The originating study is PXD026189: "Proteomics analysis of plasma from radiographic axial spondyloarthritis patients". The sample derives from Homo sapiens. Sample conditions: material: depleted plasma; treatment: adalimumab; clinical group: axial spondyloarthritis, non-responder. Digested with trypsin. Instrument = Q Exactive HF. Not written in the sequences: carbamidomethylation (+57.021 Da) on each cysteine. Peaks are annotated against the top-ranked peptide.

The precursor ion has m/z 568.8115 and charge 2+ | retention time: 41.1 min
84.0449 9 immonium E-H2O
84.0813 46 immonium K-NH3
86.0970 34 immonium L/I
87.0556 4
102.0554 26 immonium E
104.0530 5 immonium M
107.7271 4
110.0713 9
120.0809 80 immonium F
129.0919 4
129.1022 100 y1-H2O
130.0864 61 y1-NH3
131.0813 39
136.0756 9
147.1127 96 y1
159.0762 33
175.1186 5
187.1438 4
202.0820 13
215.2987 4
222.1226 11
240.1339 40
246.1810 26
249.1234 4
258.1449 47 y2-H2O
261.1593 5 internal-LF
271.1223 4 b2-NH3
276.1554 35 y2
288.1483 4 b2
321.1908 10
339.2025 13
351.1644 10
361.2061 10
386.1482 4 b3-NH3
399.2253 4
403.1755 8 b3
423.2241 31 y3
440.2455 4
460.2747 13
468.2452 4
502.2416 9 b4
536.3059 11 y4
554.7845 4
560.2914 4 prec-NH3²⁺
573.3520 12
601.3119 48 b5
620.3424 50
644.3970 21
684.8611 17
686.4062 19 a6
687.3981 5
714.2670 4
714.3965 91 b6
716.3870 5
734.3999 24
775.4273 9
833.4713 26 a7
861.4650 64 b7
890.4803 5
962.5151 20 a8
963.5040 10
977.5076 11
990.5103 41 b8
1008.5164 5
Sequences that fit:
#1 MRDVVLFEK [99%]
Chemical formula: C51H85N13O14S | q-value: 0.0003 | Order not shown by the fragments: M1-R2